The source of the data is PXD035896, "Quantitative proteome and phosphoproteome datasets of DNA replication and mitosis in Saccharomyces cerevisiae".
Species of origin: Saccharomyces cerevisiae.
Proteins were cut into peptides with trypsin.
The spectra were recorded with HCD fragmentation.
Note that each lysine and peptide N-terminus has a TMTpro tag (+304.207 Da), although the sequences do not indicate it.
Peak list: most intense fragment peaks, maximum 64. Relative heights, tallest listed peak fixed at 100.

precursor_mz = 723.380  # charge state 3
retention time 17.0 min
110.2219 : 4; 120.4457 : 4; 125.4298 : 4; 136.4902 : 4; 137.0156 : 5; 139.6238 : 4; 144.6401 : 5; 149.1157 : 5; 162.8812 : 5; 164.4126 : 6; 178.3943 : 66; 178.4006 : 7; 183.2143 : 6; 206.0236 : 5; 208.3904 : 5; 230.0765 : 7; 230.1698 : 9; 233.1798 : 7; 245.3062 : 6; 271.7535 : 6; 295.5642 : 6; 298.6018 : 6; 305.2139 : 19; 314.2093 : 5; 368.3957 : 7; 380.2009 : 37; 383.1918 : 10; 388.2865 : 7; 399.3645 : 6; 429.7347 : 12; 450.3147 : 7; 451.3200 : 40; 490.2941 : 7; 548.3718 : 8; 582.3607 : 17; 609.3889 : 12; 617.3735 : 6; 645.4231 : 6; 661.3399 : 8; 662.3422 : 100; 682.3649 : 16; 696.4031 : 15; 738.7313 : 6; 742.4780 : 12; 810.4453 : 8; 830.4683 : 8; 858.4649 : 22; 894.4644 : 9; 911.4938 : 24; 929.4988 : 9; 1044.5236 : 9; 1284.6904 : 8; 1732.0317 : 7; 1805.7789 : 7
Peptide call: ANGDPVADNVTNNMK
P(correct): 99%
Modified residues: only the fixed ones; Chemical formula: C78[13C]14H152N22[15N]4O31S; Monoisotopic mass: 2167.1189 Da; Cleavages seen: 10 of 14; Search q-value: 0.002; Protein: Transcription factor AZF1 (AZF1, P41696); Protein positions: 332-346; Stretches of unproven order: A1-N2, G3-D4, P5-V6, N9-V10
Assignments:
| m/z | ion |
|---|---|
| 305.2139 | cleaved tag |
| 383.1918 | int. DPVA |
| 451.3200 | y1 |
| 490.2941 | b2 |
| 582.3607 | y2 |
| 662.3422 | b4 |
| 696.4031 | y3 |
| 810.4453 | y4 |
| 830.4683 | a6 |
| 858.4649 | b6 |
| 894.4644 | y5-17 |
| 911.4938 | y5 |
| 929.4988 | b7 |
| 1044.5236 | b8 |